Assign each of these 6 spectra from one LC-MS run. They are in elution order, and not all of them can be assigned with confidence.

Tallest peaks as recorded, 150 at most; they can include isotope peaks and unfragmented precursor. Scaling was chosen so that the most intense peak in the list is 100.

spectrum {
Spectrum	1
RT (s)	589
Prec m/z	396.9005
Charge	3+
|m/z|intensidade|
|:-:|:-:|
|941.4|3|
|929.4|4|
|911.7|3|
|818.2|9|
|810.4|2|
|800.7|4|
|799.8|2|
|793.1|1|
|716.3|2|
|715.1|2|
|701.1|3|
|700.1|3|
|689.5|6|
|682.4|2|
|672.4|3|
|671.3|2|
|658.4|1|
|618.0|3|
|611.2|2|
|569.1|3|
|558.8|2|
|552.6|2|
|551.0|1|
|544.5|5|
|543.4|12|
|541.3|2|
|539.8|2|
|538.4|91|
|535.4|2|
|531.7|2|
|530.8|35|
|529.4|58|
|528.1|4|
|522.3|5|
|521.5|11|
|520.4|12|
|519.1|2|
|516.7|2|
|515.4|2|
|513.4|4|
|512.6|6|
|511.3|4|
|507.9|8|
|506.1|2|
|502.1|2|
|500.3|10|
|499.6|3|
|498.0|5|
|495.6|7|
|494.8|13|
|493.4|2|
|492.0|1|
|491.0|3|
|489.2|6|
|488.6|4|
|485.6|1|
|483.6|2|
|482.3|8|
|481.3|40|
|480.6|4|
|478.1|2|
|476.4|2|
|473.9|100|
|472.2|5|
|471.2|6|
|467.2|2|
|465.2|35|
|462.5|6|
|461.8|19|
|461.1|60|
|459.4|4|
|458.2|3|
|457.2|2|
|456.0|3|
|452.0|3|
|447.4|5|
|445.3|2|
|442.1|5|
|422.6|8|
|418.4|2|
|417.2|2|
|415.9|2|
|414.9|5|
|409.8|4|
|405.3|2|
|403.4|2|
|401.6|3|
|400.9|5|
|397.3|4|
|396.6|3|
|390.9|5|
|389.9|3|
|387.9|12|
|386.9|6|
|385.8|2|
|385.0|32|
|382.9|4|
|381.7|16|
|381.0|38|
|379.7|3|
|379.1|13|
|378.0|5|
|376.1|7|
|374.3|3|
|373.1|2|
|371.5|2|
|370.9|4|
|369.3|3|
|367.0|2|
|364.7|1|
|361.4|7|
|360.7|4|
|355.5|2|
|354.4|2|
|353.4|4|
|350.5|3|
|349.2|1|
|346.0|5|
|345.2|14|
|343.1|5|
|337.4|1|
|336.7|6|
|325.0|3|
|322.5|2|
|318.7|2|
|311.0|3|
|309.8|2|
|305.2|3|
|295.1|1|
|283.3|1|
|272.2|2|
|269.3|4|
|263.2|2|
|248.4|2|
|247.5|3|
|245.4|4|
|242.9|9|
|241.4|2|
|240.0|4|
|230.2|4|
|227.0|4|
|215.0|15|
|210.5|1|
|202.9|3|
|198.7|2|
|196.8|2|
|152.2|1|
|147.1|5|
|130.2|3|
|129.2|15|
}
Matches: {"LEKEAEKLTK": 0.99}
Formula: C52H93N13O18; Precursor mass error: +3.0 ppm; Source protein: Valine--tRNA ligase (valS, A0A2T5IR62); Organism: Trichococcus patagoniensis
Peaks accounted for: 215.0 is a2, 242.9 is b2, 345.2 is y6(2+), 473.9 is y8(2+), 489.2 is y4, 500.3 is b4, 529.4 is y9-H2O(2+), 538.4 is y9(2+), 700.1 is b6, 818.2 is y7, 941.4 is b8

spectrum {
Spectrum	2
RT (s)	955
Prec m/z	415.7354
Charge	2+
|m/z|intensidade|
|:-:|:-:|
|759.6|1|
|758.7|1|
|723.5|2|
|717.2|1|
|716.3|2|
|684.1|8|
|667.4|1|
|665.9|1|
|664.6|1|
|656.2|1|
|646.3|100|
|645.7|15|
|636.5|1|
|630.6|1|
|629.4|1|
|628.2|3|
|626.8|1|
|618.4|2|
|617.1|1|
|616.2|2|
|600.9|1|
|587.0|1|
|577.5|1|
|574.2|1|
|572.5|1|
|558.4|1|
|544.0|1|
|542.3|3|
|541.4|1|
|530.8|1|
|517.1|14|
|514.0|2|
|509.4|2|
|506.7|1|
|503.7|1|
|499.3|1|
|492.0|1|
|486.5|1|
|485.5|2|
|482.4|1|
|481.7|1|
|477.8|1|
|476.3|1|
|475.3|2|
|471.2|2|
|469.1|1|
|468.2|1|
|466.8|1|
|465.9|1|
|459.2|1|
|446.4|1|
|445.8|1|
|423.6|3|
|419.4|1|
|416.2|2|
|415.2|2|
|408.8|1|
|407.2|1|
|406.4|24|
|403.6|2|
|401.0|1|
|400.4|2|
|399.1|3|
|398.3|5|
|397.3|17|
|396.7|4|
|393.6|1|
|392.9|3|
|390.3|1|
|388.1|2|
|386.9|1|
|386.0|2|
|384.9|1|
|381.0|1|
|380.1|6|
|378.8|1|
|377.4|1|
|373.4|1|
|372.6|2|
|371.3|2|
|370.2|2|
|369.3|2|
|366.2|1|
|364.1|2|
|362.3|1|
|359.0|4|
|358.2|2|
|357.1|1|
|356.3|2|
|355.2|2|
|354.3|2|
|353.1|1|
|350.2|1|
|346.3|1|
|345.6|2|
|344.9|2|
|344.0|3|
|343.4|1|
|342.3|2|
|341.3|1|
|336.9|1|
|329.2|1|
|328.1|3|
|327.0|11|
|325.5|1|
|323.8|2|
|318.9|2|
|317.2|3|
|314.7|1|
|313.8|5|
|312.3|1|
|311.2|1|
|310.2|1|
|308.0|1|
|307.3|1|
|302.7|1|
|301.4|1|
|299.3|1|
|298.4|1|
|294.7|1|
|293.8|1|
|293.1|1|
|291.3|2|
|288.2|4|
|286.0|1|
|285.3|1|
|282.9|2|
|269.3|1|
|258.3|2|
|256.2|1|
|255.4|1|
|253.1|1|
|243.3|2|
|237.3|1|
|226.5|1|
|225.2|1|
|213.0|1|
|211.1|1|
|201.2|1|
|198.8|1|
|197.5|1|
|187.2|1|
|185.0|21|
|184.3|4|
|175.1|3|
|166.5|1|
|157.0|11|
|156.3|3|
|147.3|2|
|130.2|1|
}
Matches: {"ALEAEGIK": 0.75}
Peaks accounted for: 157.0 is a2, 185.0 is b2, 317.2 is y3, 380.1 is y7(2+), 406.4 is p-H2O(2+), 517.1 is y5, 628.2 is y6-H2O, 646.3 is y6, 684.1 is b7

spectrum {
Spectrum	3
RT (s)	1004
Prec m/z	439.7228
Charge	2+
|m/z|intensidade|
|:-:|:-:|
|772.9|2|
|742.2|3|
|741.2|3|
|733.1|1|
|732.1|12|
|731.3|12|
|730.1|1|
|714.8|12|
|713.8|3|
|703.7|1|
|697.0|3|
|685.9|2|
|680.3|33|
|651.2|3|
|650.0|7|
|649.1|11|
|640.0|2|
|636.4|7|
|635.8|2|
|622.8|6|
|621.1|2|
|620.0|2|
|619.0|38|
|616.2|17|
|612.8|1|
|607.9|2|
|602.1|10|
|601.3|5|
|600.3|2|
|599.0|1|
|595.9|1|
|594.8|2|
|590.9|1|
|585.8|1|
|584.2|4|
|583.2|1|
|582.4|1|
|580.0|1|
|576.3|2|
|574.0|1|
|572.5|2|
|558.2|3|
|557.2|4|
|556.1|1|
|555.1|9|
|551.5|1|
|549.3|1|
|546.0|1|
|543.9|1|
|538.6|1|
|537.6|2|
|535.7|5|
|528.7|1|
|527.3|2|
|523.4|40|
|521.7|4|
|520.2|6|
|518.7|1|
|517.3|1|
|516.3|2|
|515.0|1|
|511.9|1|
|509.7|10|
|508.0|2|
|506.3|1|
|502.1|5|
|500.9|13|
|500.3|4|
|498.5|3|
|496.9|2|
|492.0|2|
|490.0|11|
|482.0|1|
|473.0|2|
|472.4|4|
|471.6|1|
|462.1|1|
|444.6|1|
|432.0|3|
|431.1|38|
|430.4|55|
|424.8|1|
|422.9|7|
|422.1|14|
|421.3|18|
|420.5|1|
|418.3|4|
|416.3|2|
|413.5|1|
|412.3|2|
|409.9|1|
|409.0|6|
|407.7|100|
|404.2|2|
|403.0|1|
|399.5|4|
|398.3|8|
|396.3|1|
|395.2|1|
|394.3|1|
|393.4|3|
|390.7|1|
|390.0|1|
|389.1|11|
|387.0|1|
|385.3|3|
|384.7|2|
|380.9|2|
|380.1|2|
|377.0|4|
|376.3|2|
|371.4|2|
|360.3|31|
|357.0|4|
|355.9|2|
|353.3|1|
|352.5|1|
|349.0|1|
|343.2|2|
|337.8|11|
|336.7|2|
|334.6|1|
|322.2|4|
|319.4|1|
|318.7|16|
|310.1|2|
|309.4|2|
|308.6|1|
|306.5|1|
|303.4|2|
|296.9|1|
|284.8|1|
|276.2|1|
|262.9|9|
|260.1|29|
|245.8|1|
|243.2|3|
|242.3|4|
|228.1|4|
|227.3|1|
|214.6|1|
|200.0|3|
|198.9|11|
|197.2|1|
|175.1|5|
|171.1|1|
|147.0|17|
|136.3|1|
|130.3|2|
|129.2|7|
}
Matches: {"M[+15.9949]DNLEIK": 0.80}
Peaks accounted for: 147.0 is y1, 260.1 is y2, 262.9 is b2, 377.0 is b3, 389.1 is y3, 390.0 is y3 M+1, 430.4 is p-H2O(2+), 473.0 is b4-NH3, 490.0 is b4, 602.1 is b5-NH3, 616.2 is y5, 619.0 is b5, 620.0 is b5 M+1, 731.3 is y6

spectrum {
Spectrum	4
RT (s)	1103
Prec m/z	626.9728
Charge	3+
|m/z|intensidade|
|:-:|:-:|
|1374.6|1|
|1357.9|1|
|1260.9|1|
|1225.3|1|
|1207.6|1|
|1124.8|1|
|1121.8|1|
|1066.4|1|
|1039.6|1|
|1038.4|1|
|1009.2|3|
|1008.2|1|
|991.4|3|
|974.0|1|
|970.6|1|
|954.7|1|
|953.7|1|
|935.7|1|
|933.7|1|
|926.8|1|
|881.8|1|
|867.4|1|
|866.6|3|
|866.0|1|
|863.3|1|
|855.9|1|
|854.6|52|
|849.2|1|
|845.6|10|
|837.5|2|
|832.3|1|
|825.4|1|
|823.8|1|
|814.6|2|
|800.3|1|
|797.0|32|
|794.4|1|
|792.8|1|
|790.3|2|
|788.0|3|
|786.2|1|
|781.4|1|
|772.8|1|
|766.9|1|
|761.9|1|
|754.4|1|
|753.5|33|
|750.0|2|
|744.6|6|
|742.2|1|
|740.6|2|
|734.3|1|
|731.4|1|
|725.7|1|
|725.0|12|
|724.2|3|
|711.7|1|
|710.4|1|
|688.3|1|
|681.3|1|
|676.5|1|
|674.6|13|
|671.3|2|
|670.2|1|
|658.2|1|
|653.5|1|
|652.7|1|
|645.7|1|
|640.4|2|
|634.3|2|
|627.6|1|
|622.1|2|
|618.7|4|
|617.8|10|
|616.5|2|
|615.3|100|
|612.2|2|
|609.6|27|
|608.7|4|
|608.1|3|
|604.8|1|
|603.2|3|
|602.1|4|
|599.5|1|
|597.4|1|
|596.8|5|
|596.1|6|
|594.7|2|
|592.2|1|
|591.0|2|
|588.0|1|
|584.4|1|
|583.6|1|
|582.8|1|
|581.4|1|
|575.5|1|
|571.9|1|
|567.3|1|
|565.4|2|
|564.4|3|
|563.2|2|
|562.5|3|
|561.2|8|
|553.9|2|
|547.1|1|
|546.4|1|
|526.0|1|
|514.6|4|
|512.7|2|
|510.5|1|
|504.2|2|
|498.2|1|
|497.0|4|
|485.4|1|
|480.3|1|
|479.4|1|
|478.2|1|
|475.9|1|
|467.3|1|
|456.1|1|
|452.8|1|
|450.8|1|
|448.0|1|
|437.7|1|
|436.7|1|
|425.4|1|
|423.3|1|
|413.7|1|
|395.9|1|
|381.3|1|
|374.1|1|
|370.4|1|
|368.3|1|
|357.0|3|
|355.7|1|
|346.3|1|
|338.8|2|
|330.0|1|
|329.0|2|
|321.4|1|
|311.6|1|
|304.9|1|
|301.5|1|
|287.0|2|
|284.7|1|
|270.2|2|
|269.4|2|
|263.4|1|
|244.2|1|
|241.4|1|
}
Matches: {"GNDSGTGVAFTRNPATGEK": 0.99}
Formula: C77H123N25O30; Precursor mass error: +5.2 ppm; Source protein: Pyruvate, phosphate dikinase (C8U37_10580, A0A2T5IMY6); Organism: Trichococcus patagoniensis
Peaks accounted for: 287.0 is b3, 608.1 is y18(3+), 674.6 is y13(2+), 725.0 is y14(2+), 744.6 is y15-H2O(2+), 753.5 is y15(2+), 788.0 is y16-H2O(2+), 797.0 is y16(2+), 845.6 is y17-H2O(2+), 854.6 is y17(2+)

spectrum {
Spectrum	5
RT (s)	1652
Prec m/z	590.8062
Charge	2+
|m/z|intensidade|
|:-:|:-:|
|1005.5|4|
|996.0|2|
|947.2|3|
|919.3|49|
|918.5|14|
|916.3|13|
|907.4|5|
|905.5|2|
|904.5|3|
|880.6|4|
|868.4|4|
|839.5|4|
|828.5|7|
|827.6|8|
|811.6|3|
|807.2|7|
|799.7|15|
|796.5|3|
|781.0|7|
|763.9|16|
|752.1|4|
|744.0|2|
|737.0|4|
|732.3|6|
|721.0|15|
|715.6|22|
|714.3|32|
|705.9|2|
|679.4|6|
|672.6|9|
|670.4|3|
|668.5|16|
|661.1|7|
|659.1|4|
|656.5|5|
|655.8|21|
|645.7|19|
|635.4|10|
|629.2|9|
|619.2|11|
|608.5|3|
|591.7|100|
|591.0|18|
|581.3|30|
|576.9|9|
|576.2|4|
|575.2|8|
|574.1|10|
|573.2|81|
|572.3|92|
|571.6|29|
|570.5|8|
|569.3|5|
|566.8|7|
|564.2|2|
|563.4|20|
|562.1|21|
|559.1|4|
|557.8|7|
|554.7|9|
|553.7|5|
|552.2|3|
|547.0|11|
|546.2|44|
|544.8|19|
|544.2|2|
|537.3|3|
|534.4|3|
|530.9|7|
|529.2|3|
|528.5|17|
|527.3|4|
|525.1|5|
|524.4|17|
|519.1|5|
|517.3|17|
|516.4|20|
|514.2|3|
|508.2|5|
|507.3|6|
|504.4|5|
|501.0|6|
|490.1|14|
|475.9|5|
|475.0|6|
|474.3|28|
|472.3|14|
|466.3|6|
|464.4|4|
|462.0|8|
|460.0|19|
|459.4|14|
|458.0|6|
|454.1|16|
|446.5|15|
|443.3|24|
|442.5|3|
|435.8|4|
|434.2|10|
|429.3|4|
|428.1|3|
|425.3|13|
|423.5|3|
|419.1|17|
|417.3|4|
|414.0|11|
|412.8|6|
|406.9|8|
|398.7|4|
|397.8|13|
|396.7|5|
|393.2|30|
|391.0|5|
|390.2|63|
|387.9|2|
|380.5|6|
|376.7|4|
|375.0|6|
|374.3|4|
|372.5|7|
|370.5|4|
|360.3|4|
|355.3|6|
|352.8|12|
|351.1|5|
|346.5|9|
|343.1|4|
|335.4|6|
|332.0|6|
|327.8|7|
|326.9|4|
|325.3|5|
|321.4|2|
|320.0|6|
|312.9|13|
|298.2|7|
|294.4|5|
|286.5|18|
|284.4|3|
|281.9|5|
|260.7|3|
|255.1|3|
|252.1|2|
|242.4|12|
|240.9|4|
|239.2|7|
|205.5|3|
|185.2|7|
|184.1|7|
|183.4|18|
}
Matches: none found

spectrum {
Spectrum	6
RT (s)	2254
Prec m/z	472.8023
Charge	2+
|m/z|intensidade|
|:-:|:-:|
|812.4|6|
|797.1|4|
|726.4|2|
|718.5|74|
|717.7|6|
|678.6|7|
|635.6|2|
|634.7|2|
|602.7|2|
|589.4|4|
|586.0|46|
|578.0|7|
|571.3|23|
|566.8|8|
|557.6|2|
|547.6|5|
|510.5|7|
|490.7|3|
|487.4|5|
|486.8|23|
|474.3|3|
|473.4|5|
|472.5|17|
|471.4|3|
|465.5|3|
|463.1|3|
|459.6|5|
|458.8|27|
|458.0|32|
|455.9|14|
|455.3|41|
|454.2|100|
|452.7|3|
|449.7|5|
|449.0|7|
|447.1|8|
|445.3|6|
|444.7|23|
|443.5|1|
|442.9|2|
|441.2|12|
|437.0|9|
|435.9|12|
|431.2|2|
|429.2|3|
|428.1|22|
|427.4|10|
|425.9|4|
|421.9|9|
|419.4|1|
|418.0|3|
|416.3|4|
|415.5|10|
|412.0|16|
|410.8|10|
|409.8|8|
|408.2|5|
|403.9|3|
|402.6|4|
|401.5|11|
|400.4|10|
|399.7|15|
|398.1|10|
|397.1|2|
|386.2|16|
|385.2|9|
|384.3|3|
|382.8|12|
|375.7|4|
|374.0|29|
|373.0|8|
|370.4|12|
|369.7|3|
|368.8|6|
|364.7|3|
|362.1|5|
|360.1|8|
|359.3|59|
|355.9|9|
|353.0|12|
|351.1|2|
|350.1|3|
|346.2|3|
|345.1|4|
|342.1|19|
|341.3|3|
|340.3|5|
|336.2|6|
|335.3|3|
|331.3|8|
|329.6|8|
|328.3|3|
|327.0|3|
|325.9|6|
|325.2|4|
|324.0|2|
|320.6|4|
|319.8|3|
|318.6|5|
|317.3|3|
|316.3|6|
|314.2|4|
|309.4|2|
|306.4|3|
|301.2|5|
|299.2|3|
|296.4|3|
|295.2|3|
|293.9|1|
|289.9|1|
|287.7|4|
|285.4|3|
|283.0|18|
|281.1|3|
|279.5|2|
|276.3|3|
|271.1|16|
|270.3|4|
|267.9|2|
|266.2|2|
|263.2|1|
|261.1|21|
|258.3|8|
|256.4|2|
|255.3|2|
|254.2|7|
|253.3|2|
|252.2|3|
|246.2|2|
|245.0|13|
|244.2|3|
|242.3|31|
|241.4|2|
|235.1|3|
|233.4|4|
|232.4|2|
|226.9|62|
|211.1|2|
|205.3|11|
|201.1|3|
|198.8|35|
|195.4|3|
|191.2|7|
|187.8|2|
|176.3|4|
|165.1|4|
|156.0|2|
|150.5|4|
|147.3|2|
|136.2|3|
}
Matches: {"IIFLVPSR": 0.70}
Peaks accounted for: 198.8 is a2, 226.9 is b2, 245.0 is y2-NH3, 342.1 is y3-NH3, 359.3 is y3, 374.0 is b3, 458.0 is y4, 571.3 is y5, 718.5 is y6

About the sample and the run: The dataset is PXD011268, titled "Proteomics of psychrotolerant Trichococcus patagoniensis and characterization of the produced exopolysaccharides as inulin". Species sampled: Trichococcus patagoniensis. Cells lysed by French press; 40 µg protein run briefly on SDS gel, Coomassie stained, reduced and carbamidomethylated, cut into 4 slices, in-gel trypsin digestion; nanoLC–LTQ-Orbitrap XL MS/MS. Digest: trypsin. The data were collected using CID fragmentation. The fragment scans are low resolution (about ±0.5 m/z).